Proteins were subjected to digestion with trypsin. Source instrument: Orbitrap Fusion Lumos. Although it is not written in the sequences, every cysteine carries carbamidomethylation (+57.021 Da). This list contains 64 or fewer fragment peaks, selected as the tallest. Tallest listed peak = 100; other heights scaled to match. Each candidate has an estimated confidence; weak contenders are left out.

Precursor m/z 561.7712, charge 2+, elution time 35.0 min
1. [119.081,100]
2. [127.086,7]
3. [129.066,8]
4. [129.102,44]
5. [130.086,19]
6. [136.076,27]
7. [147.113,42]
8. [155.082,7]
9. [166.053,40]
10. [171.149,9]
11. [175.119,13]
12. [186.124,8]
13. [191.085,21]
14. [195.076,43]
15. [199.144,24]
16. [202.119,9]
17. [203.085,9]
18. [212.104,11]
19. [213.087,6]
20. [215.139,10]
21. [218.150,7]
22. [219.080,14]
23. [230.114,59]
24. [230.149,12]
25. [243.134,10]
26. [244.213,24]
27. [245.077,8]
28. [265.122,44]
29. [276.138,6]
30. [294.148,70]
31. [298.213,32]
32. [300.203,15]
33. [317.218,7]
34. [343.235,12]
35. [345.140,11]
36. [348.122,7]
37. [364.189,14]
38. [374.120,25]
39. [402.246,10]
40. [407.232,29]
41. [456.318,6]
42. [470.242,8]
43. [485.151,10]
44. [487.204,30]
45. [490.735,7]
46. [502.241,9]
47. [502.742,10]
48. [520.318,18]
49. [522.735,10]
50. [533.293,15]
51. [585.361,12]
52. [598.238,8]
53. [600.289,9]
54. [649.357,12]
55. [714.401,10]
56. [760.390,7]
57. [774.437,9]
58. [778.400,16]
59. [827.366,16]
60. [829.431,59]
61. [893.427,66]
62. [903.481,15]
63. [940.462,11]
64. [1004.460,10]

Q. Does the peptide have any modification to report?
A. Yes. To be listed: oxidation on M8.

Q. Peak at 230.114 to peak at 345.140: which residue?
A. That is a gap of 115.026, so it matches aspartate (D) (residue mass 115.027).

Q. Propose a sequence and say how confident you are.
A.
* TQDEELIM(ox)K: 99%

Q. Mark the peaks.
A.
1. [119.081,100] n/a
2. [127.086,7] n/a
3. [129.066,8] n/a
4. [129.102,44] y1-H2O
5. [130.086,19] y1-NH3
6. [136.076,27] n/a
7. [147.113,42] y1
8. [155.082,7] n/a
9. [166.053,40] n/a
10. [171.149,9] n/a
11. [175.119,13] n/a
12. [186.124,8] n/a
13. [191.085,21] n/a
14. [195.076,43] n/a
15. [199.144,24] n/a
16. [202.119,9] a2
17. [203.085,9] n/a
18. [212.104,11] b2-H2O
19. [213.087,6] b2-NH3
20. [215.139,10] n/a
21. [218.150,7] n/a
22. [219.080,14] n/a
23. [230.114,59] b2
24. [230.149,12] y2-CH4SO
25. [243.134,10] n/a
26. [244.213,24] n/a
27. [245.077,8] n/a
28. [265.122,44] n/a
29. [276.138,6] y2-H2O
30. [294.148,70] y2
31. [298.213,32] n/a
32. [300.203,15] n/a
33. [317.218,7] n/a
34. [343.235,12] y3-CH4SO
35. [345.140,11] b3
36. [348.122,7] n/a
37. [364.189,14] n/a
38. [374.120,25] int(DEE)
39. [402.246,10] n/a
40. [407.232,29] y3
41. [456.318,6] y4-CH4SO
42. [470.242,8] n/a
43. [485.151,10] n/a
44. [487.204,30] int(DEEL)
45. [490.735,7] n/a
46. [502.241,9] y8-H2O++
47. [502.742,10] y8-H2O++ iso1
48. [520.318,18] y4
49. [522.735,10] n/a
50. [533.293,15] n/a
51. [585.361,12] y5-CH4SO
52. [598.238,8] n/a
53. [600.289,9] n/a
54. [649.357,12] y5
55. [714.401,10] y6-CH4SO
56. [760.390,7] y6-H2O
57. [774.437,9] n/a
58. [778.400,16] y6
59. [827.366,16] n/a
60. [829.431,59] y7-CH4SO
61. [893.427,66] y7
62. [903.481,15] n/a
63. [940.462,11] n/a
64. [1004.460,10] y8-NH3
Probably co-isolated: M(ox)AEQISEGIK, 2+, precursor 561.28. Ions: b2 at 219.080 | y3 at 317.218 | b3 at 348.122 | y5 at 533.293 | y7 at 774.437 | y8 at 903.481